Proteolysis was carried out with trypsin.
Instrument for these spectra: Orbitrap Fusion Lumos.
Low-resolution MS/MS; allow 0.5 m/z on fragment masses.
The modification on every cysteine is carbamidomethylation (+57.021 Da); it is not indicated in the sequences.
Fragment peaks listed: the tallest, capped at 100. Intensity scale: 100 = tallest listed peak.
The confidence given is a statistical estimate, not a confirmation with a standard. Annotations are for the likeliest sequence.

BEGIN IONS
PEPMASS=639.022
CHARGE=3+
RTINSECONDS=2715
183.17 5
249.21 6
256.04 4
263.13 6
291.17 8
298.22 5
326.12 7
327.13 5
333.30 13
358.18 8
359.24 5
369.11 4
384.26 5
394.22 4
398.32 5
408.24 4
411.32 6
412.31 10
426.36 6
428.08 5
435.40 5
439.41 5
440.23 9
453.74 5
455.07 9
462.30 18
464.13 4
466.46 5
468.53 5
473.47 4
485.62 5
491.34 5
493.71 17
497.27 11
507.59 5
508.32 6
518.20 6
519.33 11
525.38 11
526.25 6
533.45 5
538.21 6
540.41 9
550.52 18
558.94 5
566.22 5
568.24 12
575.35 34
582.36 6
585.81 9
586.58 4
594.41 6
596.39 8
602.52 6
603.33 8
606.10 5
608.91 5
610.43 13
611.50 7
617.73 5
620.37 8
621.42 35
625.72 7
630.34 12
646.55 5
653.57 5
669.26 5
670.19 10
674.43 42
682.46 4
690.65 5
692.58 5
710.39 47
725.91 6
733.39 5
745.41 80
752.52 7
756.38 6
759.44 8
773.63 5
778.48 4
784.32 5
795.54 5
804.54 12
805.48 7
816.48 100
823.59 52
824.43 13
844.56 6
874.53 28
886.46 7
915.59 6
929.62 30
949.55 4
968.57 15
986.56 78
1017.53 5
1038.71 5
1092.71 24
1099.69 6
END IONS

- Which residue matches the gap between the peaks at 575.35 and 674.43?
  Observed difference: 99.08. Matching residue: valine (V). Residue mass: 99.07.

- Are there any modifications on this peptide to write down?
  No, there is none to report.

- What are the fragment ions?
  333.30 -> y3; 408.24 -> b5-H2O; 412.31 -> b10(2+); 426.36 -> b5; 462.30 -> y4; 493.71 -> b11(2+); 497.27 -> b6; 540.41 -> a7; 550.52 -> b12(2+); 568.24 -> b7; 575.35 -> y5; 585.81 -> b13(2+); 603.33 -> y11(2+); 621.42 -> b14(2+) or b8-H2O; 674.43 -> y6; 710.39 -> b9; 745.41 -> y7; 816.48 -> y8; 823.59 -> b10; 824.43 -> b10+i; 929.62 -> y9; 968.57 -> b11-H2O; 986.56 -> b11; 1092.71 -> y10; 1099.69 -> b12

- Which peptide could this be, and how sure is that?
  1. GPTGIAAAALYIAAVLEGEK	99%

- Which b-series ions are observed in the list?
  b5, b6, b7, b9, b10, b11, b12 and b13.

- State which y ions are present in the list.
  y3, y4, y5, y6, y7, y8, y9, y10 and y11.

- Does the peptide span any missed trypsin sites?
  None present.

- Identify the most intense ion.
  You are looking at y8 at m/z 816.48, which corresponds to the last 8 residues (AAVLEGEK), charge 1+.